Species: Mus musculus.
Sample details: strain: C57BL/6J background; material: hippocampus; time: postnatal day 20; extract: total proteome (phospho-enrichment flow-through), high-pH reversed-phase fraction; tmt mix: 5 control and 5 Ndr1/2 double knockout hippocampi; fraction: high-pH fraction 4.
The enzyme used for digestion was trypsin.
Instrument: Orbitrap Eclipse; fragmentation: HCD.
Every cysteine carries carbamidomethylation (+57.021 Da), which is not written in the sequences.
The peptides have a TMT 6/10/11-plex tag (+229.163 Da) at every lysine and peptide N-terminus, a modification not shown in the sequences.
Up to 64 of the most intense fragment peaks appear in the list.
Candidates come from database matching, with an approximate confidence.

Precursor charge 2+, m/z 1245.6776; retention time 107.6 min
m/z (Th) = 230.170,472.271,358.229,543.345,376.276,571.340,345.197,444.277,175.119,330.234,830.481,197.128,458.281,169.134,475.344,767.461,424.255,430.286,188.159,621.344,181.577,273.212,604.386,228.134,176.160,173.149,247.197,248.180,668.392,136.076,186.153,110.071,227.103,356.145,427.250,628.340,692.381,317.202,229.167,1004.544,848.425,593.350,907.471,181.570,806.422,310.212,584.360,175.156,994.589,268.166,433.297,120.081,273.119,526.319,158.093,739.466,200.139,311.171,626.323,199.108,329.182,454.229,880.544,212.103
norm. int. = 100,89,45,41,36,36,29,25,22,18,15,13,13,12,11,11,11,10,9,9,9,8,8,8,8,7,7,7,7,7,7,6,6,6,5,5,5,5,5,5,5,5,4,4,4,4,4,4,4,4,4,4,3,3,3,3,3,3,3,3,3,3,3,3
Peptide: QNVPVINITYDSSPEEVK, 0.99
Modifications: only the fixed ones | Theoretical neutral mass: 2489.3419 Da | Share of listed intensity explained: 69% | Backbone bonds with an ion: 12 of 17 | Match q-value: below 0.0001 | From protein: Epidermal growth factor receptor kinase substrate 8 (Eps8, Q08509) | Position in protein: 713-730 | Organism: Mus musculus | Measured neutral mass: 2489.341 Da
Fragment annotation: 136.076 -> imm(Y) | 169.134 -> int. VP-CO | 197.128 -> int. VP | 199.108 -> int. PE-CO | 200.139 -> int. IN-CO | 227.103 -> int. PE | 228.134 -> int. IN | 230.170 -> whole tag | 310.212 -> int. PVI | 311.171 -> int. NVP | 329.182 -> int. NIT | 330.234 -> a1 | 356.145 -> int. PEE | 358.229 -> b1 | 376.276 -> y1 | 424.255 -> int. PVIN | 444.277 -> a2 | 472.271 -> b2 | 475.344 -> y2 | 543.345 -> a3 | 571.340 -> b3 | 604.386 -> y3 | 668.392 -> b4 | 739.466 -> a5 | 767.461 -> b5 | 830.481 -> y5 | 880.544 -> b6 | 994.589 -> b7 | 1004.544 -> y7